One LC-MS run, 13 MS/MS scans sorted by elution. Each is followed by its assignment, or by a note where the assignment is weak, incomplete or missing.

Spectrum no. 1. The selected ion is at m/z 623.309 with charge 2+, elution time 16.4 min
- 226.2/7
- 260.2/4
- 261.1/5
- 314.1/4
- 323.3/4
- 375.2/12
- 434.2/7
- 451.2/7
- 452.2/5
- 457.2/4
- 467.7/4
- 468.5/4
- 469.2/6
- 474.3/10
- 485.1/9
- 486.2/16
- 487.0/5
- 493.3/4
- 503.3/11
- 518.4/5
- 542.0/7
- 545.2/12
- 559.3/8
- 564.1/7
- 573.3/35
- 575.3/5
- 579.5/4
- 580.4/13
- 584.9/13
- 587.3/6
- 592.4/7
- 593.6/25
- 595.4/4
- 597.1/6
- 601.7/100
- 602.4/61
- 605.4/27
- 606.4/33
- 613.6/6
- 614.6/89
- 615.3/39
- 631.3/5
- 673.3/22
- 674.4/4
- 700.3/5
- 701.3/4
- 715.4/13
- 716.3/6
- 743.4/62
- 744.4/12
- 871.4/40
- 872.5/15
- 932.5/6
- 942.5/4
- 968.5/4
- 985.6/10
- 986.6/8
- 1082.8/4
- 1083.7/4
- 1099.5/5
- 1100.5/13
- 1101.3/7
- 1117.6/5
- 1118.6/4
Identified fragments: y2 +NK (261.1); y3 +N (375.2); y4 +Q (503.3); y6 +GI (673.3); y8 +C(cam)V (932.5); b3 +(carb)-GGR (314.1); b4 +C(cam) (474.3); b5 +V (573.3); b7 +GI (743.4); b8 +Q (871.4); b9 +N (985.6); b10 +N (1099.5); y4-NH3 (486.2); b4-NH3 (457.2); b9-NH3 (968.5); a7 (715.4); y9^2+ or a5 (545.2); precursor-H2O^2+ (614.6); y4-NH3 iso1 (487.0); y6 iso1 (674.4); b7 iso1 (744.4); b8 iso1 (872.5)
Hits:
* (carb)-GGRC(cam)VGIQNNK [fairly confident]
Modifications: carbamylation on the N-terminus and carbamidomethylation on C4
Bond coverage: 7 of 10

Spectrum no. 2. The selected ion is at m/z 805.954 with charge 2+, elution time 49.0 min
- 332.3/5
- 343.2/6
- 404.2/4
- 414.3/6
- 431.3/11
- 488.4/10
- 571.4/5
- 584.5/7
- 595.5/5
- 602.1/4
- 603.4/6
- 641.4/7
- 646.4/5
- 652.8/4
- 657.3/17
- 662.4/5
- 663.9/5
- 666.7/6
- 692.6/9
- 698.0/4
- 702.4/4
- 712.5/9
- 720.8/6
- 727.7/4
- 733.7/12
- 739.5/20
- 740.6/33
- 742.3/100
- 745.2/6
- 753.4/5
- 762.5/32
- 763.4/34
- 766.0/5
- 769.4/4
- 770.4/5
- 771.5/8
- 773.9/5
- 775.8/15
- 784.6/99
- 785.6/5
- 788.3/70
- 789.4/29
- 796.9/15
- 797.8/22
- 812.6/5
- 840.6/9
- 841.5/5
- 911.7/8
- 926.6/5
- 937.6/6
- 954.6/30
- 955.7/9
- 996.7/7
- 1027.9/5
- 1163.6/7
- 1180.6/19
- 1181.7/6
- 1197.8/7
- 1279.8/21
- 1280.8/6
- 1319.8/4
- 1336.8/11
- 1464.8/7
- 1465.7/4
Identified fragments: y3 +GKK (332.3); y4 +V (431.3); y6 +PE (657.3); y7 +N (771.5); y13 (1197.8); b5 (584.5); b6 +G (641.4); b7 +A (712.5); b8 +G (769.4); b9 +A (840.6); b10 +N (954.6); b12 +PE (1180.6); b13 +V (1279.8); b14 +G (1336.8); b15 +K (1464.8); y7-H2O (753.4); b10-NH3 (937.6); b12-NH3 (1163.6); b14-NH3 (1319.8); a9 (812.6); a10 (926.6); precursor-H2O^2+ (796.9); b9 iso1 (841.5); b10 iso1 (955.7); b12 iso1 (1181.7); b13 iso1 (1280.8); b15 iso1 (1465.7)
Hits:
* (carb)-LTRGLGAGANPEVGKK [leaning]

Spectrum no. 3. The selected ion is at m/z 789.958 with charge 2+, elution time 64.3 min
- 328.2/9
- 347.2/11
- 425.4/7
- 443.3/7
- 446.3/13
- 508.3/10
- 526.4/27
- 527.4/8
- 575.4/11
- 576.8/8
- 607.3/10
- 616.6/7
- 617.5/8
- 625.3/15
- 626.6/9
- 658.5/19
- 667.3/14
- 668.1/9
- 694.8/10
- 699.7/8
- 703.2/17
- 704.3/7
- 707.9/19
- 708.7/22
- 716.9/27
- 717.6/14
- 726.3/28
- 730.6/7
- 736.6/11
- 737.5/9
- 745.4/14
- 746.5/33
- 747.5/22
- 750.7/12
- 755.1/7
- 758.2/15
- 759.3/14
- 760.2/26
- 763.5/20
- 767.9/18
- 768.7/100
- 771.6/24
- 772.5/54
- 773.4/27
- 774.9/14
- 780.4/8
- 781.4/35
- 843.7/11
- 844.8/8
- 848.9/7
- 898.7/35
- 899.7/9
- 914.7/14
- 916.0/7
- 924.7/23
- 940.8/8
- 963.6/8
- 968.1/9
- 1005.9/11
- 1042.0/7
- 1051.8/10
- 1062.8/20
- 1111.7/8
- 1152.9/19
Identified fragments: y3 +TVK (347.2); y5 +LR (616.6); y7 +NI (843.7); y8 +A (914.7); y9 +H (1051.8); y9^2+ (526.4); y10^2+ +T (576.8); b3 +(carb)-GNI (328.2); b7 (736.6); b9 +NI (963.6); precursor-H2O^2+ (781.4)
Hits:
* (carb)-GNIVTHANILRTVK [tentative]

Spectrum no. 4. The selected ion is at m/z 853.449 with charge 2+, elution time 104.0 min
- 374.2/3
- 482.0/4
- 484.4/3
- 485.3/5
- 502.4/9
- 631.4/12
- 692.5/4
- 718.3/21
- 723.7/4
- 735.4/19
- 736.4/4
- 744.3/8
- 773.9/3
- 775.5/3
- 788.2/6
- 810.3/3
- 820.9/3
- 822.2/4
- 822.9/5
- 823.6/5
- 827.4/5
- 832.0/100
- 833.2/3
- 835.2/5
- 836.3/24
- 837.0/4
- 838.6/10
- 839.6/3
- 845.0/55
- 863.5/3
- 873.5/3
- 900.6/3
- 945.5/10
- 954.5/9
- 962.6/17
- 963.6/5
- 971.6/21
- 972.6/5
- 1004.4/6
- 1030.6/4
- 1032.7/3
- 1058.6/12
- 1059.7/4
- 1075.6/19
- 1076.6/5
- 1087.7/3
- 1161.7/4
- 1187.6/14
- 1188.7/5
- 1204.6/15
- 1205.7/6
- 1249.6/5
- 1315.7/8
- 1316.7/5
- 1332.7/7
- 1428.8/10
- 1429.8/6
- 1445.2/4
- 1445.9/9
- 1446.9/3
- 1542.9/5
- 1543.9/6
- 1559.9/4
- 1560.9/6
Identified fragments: y3 +LNK (374.2); y4 +Q (502.4); y5 +E (631.4); y6 +I (744.3); y8 +QV (971.6); y10 +YD (1249.6); b6 (735.4); b7 +Q (863.5); b8 +V (962.6); b9 +I (1075.6); b10 +E (1204.6); b11 +Q (1332.7); b12 +L (1445.9); b13 +N (1559.9); y4-H2O (484.4); y4-NH3 (485.3); y8-NH3 (954.5); b6-NH3 (718.3); b8-NH3 (945.5); b9-NH3 (1058.6); b10-NH3 (1187.6); b11-NH3 (1315.7); b12-NH3 (1428.8); b13-NH3 (1542.9); b6 iso1 (736.4); b8 iso1 (963.6); y8 iso1 (972.6); b9-NH3 iso1 (1059.7); b9 iso1 (1076.6); b10-NH3 iso1 (1188.7); b10 iso1 (1205.7); b11-NH3 iso1 (1316.7); b12-NH3 iso1 (1429.8); b12 iso1 (1446.9); b13-NH3 iso1 (1543.9)
Hits:
* (carb)-RSGLYDQVIEQLNK [leaning]

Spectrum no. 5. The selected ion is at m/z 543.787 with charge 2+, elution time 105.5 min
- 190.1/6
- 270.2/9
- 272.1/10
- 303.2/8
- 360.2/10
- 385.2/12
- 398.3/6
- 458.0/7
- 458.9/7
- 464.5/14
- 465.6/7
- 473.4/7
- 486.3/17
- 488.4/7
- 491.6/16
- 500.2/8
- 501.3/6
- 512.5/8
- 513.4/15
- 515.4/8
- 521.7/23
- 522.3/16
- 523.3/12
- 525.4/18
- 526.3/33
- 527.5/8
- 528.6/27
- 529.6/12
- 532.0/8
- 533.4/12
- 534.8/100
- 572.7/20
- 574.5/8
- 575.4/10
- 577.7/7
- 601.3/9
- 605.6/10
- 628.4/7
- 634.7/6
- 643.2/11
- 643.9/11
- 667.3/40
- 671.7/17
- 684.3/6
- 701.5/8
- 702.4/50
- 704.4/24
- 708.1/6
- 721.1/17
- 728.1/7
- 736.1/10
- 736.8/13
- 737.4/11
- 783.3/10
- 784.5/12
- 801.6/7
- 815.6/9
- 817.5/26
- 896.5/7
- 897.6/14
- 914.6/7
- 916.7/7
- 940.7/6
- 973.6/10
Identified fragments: y5 (601.3); y6 +T (702.4); y7 +I (815.6); b2 +(carb)-DL (272.1); b3 +I (385.2); b4 +T (486.3); b8 (940.7); y6-H2O (684.3); precursor-H2O^2+ (534.8)
Hits:
* (carb)-DLITPLEDK [fairly confident]
Modifications: carbamylation on the N-terminus
Bond coverage: 4 of 8

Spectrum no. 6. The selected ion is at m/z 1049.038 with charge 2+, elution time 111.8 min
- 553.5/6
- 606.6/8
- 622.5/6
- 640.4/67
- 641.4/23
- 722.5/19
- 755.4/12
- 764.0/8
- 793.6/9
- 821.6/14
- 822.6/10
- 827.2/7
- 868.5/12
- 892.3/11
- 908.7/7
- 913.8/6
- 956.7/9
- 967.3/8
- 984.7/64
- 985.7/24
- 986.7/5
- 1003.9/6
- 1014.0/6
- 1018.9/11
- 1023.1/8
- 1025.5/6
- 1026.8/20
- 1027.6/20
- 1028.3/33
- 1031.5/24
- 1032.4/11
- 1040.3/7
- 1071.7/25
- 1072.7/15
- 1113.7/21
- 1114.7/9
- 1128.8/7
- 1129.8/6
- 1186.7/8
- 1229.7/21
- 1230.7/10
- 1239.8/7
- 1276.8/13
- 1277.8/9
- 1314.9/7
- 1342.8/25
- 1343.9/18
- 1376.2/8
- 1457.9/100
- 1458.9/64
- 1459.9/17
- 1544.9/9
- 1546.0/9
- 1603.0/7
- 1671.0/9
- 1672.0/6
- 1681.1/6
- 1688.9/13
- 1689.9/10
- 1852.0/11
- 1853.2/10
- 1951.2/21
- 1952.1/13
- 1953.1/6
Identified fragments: y5 (553.5); y6 +S (640.4); y7 +D (755.4); y8 +L (868.5); y10 +GT (1026.8); y11 +S (1113.7); y12 +Y (1276.8); y16^2+ (913.8); b5 (722.5); b6 +V (821.6); b7 +Y (984.7); b8 +S (1071.7); b9 +G (1128.8); b10 +T (1229.7); b11 +L (1342.8); b12 +D (1457.9); b13 +S (1544.9); b15 +GS (1688.9); b16 +Y (1852.0); b17 +V (1951.2); y6-H2O (622.5); b13-H2O^2+ (764.0); b15-H2O (1671.0); a6 (793.6); a7 (956.7); a11 (1314.9); precursor-H2O^2+ (1040.3); y6 iso1 (641.4); b7 iso1 (985.7); b8 iso1 (1072.7); y11 iso1 (1114.7); b9 iso1 (1129.8); b10 iso1 (1230.7); y12 iso1 (1277.8); b11 iso1 (1343.9); b12 iso1 (1458.9); b13 iso1 (1546.0); b15 iso1 (1689.9); b16 iso1 (1853.2); b17 iso1 (1952.1)
Hits:
* (cam)-LTFFRVYSGTLDSGSYVK [leaning]

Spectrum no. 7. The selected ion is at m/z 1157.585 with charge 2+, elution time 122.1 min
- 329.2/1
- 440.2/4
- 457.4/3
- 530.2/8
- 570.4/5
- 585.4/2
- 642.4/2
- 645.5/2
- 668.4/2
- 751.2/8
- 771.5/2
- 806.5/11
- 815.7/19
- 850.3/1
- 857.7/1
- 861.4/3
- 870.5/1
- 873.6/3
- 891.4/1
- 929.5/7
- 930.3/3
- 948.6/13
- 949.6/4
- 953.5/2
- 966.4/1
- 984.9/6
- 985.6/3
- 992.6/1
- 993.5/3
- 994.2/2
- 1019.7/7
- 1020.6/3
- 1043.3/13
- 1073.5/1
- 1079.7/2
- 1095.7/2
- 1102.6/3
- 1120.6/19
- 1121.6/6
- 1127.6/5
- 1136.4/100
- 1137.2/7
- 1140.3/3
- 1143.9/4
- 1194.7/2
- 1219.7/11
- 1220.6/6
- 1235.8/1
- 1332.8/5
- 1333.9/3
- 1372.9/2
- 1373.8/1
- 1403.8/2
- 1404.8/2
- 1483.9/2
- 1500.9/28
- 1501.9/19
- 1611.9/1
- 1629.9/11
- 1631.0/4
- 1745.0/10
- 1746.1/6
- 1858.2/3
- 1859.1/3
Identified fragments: y6 (645.5); y8 +SE (861.4); y9 +S (948.6); y10 +A (1019.7); y11 +T (1120.6); y12 +V (1219.7); y13 +L (1332.8); y14 +A (1403.8); y15 +P (1500.9); y15^2+ (751.2); y16 +E (1629.9); y16^2+ (815.7); y17 +D (1745.0); y18^2+ +I (929.5); y20^2+ +VQ (1043.3); b2 +(carb)-WV (329.2); b3 +Q (457.4); b4 +I (570.4); b9 (1095.7); b10 +V (1194.7); y11-H2O (1102.6); y16-H2O (1611.9); y16-H2O^2+ (806.5); b3-NH3 (440.2); b5-NH3 (668.4); y9 iso1 (949.6); y10 iso1 (1020.6); y11 iso1 (1121.6); y12 iso1 (1220.6); y13 iso1 (1333.9); y14 iso1 (1404.8); y15 iso1 (1501.9); y16 iso1 (1631.0); y17 iso1 (1746.1)
Hits:
* (carb)-WVQIDEPALVTASSEDVRGAK [fairly confident]
Modifications: carbamylation on the N-terminus
Bond coverage: 14 of 20

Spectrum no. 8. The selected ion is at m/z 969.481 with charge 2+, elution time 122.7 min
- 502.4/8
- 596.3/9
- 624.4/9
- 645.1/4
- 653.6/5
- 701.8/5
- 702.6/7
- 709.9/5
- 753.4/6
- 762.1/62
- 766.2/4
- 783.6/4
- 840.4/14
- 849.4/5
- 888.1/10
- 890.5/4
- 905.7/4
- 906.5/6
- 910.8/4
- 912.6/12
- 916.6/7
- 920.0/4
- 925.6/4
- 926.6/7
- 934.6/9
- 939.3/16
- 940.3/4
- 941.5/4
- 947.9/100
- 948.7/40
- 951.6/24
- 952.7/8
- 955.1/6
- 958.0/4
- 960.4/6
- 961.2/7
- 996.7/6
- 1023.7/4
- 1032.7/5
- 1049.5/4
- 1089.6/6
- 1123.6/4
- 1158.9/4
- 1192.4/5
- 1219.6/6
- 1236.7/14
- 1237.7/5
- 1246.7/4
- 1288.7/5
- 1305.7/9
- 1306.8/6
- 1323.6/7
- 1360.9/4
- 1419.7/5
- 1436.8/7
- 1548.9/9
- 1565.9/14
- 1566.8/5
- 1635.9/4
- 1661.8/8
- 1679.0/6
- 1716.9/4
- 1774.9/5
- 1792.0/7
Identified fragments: y6 (702.6); y9 +C(cam)GL (1032.7); y13^2+ (762.1); y15^2+ +WD (912.6); b6 (849.4); b7 +G (906.5); b9 +C(cam)G (1123.6); b10 +L (1236.7); b11 +S (1323.6); b12 +I (1436.8); b13 +E (1565.9); b15 +LL (1792.0); b8-NH3 (1049.5); b10-NH3 (1219.6); b11-H2O (1305.7); b12-NH3 (1419.7); b13-NH3 (1548.9); b14-NH3 (1661.8); b15-NH3 (1774.9); b10 iso1 (1237.7); b13 iso1 (1566.8)
Hits:
* (carb)-AWDNRYGC(cam)GLSIELLK [fairly confident]
Modifications: carbamylation on the N-terminus and carbamidomethylation on C8
Bond coverage: 10 of 15

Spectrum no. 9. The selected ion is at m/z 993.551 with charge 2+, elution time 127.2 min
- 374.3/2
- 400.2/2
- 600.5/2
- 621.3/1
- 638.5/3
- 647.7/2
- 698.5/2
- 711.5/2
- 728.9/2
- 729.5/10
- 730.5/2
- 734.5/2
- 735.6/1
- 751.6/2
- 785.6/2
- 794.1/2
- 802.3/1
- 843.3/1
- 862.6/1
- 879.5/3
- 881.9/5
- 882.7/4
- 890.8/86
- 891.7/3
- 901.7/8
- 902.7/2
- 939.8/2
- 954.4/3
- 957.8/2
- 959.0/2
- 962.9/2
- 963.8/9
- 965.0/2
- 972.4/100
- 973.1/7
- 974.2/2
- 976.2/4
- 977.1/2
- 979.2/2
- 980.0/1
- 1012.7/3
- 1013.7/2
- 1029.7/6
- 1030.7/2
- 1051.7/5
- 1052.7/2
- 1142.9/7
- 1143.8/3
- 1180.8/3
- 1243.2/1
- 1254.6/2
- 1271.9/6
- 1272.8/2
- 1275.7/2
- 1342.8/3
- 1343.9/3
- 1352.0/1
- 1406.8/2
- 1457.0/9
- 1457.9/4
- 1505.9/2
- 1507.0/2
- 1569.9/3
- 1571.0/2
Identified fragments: y6 (729.5); y8 +GD (901.7); y9 +Q (1029.7); y11 +EI (1271.9); y12 +A (1342.8); y13 +N (1457.0); y14 +L (1569.9); y14^2+ (785.6); y16^2+ +PL (890.8); b8 (957.8); y9-NH3 (1012.7); b6-NH3 (698.5); y6 iso1 (730.5); y8 iso1 (902.7); y9-NH3 iso1 (1013.7); y9 iso1 (1030.7); y11 iso1 (1272.8); y12 iso1 (1343.9); y13 iso1 (1457.9); y14 iso1 (1571.0)
Hits:
* (carb)-YPLLNAEIQGDELIVKK [fairly confident]
Modifications: carbamylation on the N-terminus
Bond coverage: 8 of 16

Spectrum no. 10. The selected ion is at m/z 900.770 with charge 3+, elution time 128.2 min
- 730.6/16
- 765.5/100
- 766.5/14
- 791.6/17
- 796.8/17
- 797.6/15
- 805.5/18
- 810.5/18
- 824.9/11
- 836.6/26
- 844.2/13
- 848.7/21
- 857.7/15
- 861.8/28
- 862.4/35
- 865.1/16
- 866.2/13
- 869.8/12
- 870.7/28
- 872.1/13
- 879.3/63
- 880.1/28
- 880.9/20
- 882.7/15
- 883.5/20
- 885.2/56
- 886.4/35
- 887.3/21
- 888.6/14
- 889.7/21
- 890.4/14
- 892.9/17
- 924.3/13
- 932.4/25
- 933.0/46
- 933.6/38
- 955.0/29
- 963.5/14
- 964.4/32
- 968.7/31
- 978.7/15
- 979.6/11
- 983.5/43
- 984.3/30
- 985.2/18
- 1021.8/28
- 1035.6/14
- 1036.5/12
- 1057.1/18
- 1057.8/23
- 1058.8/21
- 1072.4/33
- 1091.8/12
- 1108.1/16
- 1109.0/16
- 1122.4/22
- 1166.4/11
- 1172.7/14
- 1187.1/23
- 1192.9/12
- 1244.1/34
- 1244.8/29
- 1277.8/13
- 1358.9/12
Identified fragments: y7 (765.5); y10 +AAA (978.7); y17^2+ (885.2); y19^2+ +GT (964.4); y20^2+ +D (1021.8); y21^2+ +T (1072.4); b9 (932.4); b15^2+ (805.5); b18^2+ +LAA (933.0); b19^2+ +A (968.7); b23^2+ (1192.9); b25^2+ +GL (1277.8); y8 or y16^2+ (836.6); y7 iso1 (766.5); y10 iso1 (979.6)
Hits:
* (carb)-NSIEATDGTPAHLQMLAAAGDFEGLK [doubtful]

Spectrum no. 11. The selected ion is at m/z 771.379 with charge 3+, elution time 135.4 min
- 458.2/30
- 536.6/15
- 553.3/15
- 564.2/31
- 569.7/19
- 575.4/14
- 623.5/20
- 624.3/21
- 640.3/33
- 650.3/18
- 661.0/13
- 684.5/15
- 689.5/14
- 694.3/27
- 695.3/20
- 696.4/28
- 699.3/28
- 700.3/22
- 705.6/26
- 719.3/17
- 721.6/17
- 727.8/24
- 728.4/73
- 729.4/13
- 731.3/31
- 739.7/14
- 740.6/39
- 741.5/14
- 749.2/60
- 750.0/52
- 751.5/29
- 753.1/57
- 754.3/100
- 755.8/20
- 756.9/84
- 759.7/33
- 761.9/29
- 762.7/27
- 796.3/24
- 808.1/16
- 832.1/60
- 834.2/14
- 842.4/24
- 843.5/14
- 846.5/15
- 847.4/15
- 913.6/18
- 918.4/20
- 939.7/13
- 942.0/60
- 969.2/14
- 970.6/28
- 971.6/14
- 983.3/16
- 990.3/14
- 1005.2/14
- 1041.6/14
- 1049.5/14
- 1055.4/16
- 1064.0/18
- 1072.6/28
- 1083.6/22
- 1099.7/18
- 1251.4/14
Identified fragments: y9 (1072.6); y12^2+ +YRL (753.1); y13^2+ +S (796.3); y14^2+ +A (832.1); y15^2+ +Y (913.6); y16^2+ +G (942.0); y18^2+ +DE (1064.0); y19^2+ +A (1099.7); b6 (650.3); b8 +AS (808.1); b10^2+ +YR (564.2); b15^2+ (834.2); b19^2+ (1083.6)
Hits:
* (carb)-AADEGYASYRLPIDTIAEWK [fairly confident]
Modifications: carbamylation on the N-terminus
Bond coverage: 11 of 19

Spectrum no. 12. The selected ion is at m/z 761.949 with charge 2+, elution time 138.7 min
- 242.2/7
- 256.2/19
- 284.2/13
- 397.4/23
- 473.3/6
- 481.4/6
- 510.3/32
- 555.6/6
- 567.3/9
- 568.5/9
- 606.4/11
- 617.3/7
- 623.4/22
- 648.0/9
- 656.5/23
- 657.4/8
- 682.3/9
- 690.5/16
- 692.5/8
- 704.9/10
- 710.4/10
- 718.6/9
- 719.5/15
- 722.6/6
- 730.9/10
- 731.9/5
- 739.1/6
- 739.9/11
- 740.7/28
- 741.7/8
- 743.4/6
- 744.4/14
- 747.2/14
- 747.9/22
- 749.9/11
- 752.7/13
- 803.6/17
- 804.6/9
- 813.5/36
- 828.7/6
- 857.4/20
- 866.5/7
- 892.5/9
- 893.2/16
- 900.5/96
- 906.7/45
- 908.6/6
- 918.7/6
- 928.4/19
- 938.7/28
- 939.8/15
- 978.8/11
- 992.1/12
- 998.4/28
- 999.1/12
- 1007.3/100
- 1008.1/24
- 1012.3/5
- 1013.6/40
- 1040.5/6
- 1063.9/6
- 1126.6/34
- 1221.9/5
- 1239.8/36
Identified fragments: y3 +YYK (473.3); y5 +GS (617.3); y7 +PV (813.5); y8 +S (900.5); y9 +L (1013.6); y10 +I (1126.6); y11 +I (1239.8); b2 +(cam)-LL (284.2); b3 +I (397.4); b4 +I (510.3); b5 +L (623.4); b8 +SPV (906.7); b6-H2O (692.5); a2 (256.2)
Hits:
* (cam)-LLIILSPVGSYYK [leaning]

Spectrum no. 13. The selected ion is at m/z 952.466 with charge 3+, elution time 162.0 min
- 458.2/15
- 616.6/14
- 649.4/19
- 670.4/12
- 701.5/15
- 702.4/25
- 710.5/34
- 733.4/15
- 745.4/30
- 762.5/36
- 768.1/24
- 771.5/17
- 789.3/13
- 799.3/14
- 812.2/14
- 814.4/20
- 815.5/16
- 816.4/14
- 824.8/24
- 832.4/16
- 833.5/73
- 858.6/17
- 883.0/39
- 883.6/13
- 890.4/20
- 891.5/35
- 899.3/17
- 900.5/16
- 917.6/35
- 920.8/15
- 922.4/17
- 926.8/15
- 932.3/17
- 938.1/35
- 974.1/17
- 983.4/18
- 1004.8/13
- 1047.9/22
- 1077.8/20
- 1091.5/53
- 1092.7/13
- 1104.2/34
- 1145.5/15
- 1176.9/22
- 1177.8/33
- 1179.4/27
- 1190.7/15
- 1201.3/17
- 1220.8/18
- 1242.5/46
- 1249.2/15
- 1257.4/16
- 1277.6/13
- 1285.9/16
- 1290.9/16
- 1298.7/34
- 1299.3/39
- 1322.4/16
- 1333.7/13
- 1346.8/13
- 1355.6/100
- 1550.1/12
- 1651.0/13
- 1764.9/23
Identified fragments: y5 (649.4); y6 +I (762.5); y7 +E (891.5); y8 +I (1004.8); y9 +S (1091.5); y10 +V (1190.7); b6 (670.4); b12^2+ (710.5); b13^2+ +D (768.1); b15 +MV (1764.9); b15^2+ (883.0); b16^2+ +S (926.8); b17^2+ +I (983.4); b18^2+ +E (1047.9); b19^2+ +I (1104.2); b20^2+ +F (1177.8); b21^2+ +E (1242.5); b22^2+ +L (1298.7); b23^2+ +L (1355.6); y6-NH3 (745.4); b12-H2O^2+ (701.5); b16-H2O^2+ (917.6); b17-H2O^2+ (974.1); b7 or b14^2+ (833.5); y9 iso1 (1092.7)
Hits:
* (carb)-GEKPNTYPFDNIDMVSIEIFELLQ [tentative]
* GEK(carb)PNTYPFDNIDMVSIEIFELLQ [doubtful]

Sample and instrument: Species of origin: Bacillus subtilis subsp. subtilis str. 168. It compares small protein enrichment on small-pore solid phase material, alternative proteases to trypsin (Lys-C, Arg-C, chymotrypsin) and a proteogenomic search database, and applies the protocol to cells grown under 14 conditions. Protease: trypsin. Peptides were fragmented with CID. The fragment scans are low resolution (about ±0.5 m/z).